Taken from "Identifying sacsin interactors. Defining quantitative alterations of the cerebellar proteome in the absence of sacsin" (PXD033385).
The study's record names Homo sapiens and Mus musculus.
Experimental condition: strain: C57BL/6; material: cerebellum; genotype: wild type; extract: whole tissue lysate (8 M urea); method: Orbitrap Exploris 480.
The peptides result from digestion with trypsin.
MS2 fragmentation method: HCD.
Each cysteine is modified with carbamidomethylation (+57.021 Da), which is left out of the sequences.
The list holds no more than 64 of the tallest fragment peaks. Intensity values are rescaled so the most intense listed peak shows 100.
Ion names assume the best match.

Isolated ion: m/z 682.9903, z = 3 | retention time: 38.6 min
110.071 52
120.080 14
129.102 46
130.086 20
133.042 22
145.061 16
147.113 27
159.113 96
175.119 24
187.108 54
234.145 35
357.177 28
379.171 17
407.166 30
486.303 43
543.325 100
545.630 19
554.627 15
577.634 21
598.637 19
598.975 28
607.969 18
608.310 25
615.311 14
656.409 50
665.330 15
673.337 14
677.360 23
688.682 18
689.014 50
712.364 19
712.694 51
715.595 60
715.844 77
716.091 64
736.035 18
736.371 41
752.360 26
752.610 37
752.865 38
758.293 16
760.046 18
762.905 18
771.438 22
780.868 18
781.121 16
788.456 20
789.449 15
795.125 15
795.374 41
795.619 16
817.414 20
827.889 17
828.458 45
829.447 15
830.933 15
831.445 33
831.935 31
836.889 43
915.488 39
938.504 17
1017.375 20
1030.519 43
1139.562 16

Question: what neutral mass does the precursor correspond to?
In daltons, 2045.949, from (m/z − 1.00728) × 3.

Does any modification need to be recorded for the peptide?
Negative.

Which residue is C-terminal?
R = arginine.

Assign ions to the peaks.
y(1): 175.12
y(4): 486.30
y(5): 543.33
y(6): 656.41
y(7): 771.44
y(8): 828.46
y(9): 915.49
y(10): 1030.52
y(17)^2+: 836.89
b(2): 187.11
y(17)-18^2+: 827.89
b(4)-18: 357.18
a(2): 159.11

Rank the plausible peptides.
SVSTPSDAGSQDSGDLGPLTR
Confidence: 99%

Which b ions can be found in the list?
b2.

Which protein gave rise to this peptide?
Cytoplasmic dynein 1 intermediate chain 1 (Dync1i1, O88485, Mus musculus), residues 85 to 105.

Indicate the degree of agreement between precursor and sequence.
The theoretical value, m/z 682.9907, yields a relative error of -0.5 ppm.